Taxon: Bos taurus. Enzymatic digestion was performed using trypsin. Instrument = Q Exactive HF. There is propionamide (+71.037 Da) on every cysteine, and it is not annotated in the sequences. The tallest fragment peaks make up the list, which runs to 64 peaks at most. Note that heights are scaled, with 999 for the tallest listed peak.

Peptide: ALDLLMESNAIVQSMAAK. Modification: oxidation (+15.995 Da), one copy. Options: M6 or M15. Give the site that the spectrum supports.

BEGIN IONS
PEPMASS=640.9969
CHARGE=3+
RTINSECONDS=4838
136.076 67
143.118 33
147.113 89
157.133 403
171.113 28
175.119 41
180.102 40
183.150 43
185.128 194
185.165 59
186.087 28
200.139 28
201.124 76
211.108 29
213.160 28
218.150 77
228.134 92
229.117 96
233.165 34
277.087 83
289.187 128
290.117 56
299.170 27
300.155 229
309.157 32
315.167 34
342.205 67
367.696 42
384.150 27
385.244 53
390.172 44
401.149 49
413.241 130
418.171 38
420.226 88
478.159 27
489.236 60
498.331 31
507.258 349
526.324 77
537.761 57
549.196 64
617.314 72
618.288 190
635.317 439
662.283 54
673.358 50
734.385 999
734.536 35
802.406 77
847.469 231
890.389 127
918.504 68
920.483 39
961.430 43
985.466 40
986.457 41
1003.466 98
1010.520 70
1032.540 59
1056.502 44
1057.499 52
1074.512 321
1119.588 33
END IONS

Take y5+ at 507.258, y7+ at 734.385 and b10+ at 1074.512: this evidence fits M6 and not M15. The modification sits at M6, so the peptide is ALDLLM[Oxidation]ESNAIVQSMAAK.

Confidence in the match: high
Annotation: {"147.113": "y1+", "157.133": "a2+", "185.128": "b2+", "185.165": "int(IV-CO)", "186.087": "int(NA)", "200.139": "y2-H2O+", "201.124": "y2-NH3+", "213.160": "int(IV)", "218.150": "y2+", "228.134": "int(VQ)", "229.117": "int(LD)", "277.087": "int(M[Oxidation]E)", "289.187": "y3+", "290.117": "int(SMA)", "299.170": "int(NAI)", "300.155": "b3+", "309.157": "y6-H2O++", "315.167": "int(VQS)", "342.205": "int(LDL)", "367.696": "y7++", "385.244": "a4+", "390.172": "int(LM[Oxidation]E)", "413.241": "b4+", "420.226": "y4+", "478.159": "int(M[Oxidation]ESN)", "489.236": "int(DLLM[Oxidation])", "498.331": "a5+", "507.258": "y5+", "526.324": "b5+", "617.314": "y17+++", "618.288": "y6-NH3+", "635.317": "y6+", "673.358": "b6+", "734.385": "y7+", "802.406": "b7+", "847.469": "y8+", "918.504": "y9+", "985.466": "b9-H2O+", "986.457": "b9-NH3+", "1003.466": "b9+", "1010.520": "b10-CH4SO+", "1032.540": "y10+", "1056.502": "b10-H2O+", "1057.499": "b10-H2O+ isotope", "1074.512": "b10+", "1119.588": "y11+"}